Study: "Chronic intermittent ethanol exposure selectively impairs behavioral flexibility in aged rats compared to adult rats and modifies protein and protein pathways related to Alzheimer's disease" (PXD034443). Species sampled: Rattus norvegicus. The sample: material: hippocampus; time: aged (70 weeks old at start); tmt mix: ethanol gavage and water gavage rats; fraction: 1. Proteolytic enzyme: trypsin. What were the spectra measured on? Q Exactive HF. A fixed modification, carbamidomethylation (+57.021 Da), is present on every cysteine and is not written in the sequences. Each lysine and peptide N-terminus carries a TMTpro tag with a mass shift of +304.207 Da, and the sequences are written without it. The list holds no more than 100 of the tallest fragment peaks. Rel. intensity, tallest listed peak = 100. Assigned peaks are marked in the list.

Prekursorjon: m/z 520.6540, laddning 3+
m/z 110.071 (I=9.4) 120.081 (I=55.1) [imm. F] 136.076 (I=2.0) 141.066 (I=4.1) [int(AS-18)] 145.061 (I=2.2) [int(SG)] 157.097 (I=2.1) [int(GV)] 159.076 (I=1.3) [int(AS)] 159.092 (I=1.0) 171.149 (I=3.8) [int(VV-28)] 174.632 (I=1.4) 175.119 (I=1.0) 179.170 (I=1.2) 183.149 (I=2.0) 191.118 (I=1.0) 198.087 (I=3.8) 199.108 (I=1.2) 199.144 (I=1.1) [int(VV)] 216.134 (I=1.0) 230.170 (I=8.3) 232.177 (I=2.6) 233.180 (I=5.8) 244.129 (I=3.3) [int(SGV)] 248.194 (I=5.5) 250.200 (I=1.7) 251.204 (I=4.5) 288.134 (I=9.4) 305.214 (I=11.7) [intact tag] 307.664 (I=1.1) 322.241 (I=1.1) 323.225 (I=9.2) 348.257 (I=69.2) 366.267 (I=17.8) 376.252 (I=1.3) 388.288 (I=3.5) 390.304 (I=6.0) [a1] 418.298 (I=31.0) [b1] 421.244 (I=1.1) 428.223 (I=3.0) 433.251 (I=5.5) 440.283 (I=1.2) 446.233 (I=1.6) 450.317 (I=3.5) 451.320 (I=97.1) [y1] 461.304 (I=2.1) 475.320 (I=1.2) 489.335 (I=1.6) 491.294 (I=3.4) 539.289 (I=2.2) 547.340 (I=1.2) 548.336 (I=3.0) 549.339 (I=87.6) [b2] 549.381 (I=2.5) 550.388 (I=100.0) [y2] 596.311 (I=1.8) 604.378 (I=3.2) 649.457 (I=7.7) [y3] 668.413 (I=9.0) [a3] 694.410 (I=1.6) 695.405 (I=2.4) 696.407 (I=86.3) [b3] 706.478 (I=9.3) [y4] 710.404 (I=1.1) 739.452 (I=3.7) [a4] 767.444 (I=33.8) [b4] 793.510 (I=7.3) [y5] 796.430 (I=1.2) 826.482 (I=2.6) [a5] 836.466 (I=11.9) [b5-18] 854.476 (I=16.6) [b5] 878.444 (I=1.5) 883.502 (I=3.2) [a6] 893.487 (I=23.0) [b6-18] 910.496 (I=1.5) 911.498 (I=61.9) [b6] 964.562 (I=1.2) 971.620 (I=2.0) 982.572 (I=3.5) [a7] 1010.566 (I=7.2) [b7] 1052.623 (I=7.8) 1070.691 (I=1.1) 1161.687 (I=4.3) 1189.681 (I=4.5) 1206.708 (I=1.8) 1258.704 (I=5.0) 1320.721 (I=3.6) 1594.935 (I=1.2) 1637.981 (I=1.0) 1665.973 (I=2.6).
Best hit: LMFASGVVK (99%)
Mods: only the fixed ones | Molecular formula: C60[13C]14H124N12[15N]4O17S | Monoisotopic mass: 1558.9402 Da | Precursor mass error: -0.0 ppm | Protein match: Lipase maturation factor 2 (Lmf2, A1L1J9) | Position in protein: 177-185 | Taxon: Rattus norvegicus | Precursor neutral mass: 1558.940 Da | Residues whose order the peaks leave open: none